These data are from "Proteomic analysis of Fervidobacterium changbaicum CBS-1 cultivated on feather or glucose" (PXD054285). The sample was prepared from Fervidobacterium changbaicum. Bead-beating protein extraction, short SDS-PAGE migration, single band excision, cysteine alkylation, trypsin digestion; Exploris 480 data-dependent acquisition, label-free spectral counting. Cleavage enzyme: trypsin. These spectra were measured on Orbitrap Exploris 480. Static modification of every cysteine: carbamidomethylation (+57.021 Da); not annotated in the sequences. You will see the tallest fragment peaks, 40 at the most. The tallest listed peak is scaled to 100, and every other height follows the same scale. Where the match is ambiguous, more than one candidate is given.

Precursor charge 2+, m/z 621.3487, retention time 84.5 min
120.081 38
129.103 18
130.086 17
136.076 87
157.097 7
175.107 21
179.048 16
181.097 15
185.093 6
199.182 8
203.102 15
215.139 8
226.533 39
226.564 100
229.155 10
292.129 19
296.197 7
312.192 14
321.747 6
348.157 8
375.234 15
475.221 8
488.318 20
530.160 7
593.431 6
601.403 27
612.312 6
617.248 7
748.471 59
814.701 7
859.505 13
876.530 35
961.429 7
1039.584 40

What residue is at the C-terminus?
Arginine, R.

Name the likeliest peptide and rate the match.
TTYQFLLSIR
Confidence: confident

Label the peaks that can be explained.
* 136.076 = Imm-Y
* 748.471 = y6
* 1039.584 = y8
* 120.081 = Imm-F
* 876.530 = y7
* 601.403 = y5
* 175.107 = a2
* 488.318 = y4
* 292.129 = int. YQ
* 375.234 = y3
* 203.102 = b2
* 859.505 = y7-NH3
* 348.157 = b3-H2O
* 185.093 = b2-H2O

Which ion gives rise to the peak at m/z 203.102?
m/z: 203.102 | Ion: b2 | Description: the first 2 residues (TT), charge 1+

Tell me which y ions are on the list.
y3, y4, y5, y6, y7 and y8.

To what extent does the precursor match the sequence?
The calculated m/z comes out at 621.3481, for an error of +1.0 ppm.